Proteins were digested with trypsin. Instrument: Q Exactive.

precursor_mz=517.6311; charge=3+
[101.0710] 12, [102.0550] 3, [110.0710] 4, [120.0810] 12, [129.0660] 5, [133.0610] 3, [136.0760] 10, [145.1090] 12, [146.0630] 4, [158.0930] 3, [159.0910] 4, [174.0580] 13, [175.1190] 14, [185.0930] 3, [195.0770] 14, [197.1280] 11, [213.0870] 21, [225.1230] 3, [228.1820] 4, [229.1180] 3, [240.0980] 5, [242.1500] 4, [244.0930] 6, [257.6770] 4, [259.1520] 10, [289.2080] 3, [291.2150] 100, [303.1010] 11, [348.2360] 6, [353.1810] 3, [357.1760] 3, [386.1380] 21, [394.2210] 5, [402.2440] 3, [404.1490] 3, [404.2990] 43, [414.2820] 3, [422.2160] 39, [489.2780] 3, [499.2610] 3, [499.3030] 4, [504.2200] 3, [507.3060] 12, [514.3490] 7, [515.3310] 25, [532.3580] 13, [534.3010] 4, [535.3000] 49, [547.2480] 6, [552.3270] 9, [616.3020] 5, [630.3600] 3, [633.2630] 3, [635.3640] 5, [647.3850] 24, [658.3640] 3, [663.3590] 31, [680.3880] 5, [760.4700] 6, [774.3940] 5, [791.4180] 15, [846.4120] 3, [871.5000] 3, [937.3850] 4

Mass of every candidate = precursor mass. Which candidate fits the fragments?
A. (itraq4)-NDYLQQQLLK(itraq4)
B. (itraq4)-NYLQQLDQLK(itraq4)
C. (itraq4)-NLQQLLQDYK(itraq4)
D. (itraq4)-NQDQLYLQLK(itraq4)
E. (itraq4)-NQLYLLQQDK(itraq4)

Answer B: (itraq4)-NYLQQLDQLK(itraq4).

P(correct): 99%
Peak identities:
mz,ion
101.0710,imm. Q
136.0760,imm. Y
145.1090,whole tag
229.1180,int. LD
242.1500,int. LQ
244.0930,int. DQ
259.1520,b(1)
291.2150,y(1)
357.1760,int. QLD
394.2210,a(2)
404.2990,y(2)
422.2160,b(2)
507.3060,a(3)
514.3490,y(3)-H2O
515.3310,y(3)-NH3
532.3580,y(3)
535.3000,b(3)
630.3600,y(4)-NH3
635.3640,a(4)
647.3850,y(4)
663.3590,b(4)
760.4700,y(5)
774.3940,b(5)-NH3
791.4180,b(5)
871.5000,y(6)-NH3